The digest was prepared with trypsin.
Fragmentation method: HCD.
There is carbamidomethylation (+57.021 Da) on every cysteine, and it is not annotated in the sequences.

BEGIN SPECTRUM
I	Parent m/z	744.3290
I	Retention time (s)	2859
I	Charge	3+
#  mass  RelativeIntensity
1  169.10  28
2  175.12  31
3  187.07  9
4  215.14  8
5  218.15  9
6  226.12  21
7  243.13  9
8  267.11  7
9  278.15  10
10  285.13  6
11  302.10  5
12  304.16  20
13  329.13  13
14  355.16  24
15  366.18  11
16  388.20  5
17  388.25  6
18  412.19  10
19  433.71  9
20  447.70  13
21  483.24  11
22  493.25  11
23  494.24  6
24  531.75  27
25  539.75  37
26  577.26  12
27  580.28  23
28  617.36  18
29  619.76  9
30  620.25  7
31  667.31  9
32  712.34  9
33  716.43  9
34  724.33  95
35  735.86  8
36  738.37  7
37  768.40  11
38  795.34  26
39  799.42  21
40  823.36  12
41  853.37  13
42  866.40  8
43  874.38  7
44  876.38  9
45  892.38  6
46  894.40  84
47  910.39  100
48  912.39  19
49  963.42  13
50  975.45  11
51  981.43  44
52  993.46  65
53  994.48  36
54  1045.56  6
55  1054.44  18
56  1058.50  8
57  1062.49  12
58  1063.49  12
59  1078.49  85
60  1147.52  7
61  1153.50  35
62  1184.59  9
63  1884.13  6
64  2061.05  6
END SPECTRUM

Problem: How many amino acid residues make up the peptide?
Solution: It contains 22 residues.

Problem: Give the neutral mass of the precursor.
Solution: Computed: 2229.965 Da. Method: (m/z − 1.00728) × 3.

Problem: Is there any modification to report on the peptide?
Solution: Yes. Modification list: deamidation on N2.

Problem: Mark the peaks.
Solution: 278.15 -> y2 +MK | 493.25 -> y4 +SQ | 580.28 -> y5 +S | 667.31 -> y6 +S | 724.33 -> y7 +G | 853.37 -> y8 +E | 910.39 -> y9 +G | 981.43 -> y10 +A | 1078.49 -> y11 +P | 539.75 -> y11++ | 619.76 -> y12++ +C | 823.36 -> b8 | 412.19 -> b8++ | 894.40 -> b9 +A | 447.70 -> b9++ | 993.46 -> b10 +V | 1153.50 -> b11 +C | 577.26 -> b11++ | 388.20 -> y3-H2O | 892.38 -> y9-H2O | 963.42 -> y10-H2O | 876.38 -> b9-H2O | 975.45 -> b10-H2O | 866.40 -> a9 | 169.10 -> PA internal | 187.07 -> GE internal | 226.12 -> PAG internal | 267.11 -> HE internal | 302.10 -> N[+0.9840]GE internal | 329.13 -> CPA internal | 355.16 -> PAGE internal | 366.18 -> VHE internal

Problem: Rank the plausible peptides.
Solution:
* VN[+0.9840]GEGVHEAVCPAGEGSSSQMK, 0.95